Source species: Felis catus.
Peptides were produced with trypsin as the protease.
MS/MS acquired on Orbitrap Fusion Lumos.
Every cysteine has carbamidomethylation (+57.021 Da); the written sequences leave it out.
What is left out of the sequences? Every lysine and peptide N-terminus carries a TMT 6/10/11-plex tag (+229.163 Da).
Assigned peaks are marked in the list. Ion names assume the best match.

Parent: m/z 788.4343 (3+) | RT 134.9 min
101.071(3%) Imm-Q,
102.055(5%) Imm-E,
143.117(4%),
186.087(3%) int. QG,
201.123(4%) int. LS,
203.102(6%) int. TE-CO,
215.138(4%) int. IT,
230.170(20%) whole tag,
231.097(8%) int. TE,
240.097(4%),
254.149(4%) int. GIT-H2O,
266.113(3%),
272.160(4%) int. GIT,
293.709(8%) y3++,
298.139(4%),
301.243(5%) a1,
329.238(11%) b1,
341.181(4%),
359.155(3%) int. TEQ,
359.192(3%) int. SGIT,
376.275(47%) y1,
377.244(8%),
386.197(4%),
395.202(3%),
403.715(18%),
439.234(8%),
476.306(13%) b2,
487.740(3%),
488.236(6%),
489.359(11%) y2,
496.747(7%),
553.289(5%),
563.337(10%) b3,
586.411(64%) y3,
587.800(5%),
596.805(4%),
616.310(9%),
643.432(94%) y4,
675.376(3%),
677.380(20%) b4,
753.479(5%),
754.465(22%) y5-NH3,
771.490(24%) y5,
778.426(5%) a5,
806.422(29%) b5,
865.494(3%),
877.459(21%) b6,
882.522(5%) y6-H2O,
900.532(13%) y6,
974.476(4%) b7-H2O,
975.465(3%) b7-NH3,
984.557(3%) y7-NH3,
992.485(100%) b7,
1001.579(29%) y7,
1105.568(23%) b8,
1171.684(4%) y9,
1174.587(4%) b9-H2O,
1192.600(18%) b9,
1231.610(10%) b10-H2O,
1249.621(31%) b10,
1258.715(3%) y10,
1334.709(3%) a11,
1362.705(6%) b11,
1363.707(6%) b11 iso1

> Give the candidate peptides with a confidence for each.
VFSNEADLSGITEQGPLK (99%)

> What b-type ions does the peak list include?
b1, b2, b3, b4, b5, b6, b7, b8, b9, b10 and b11.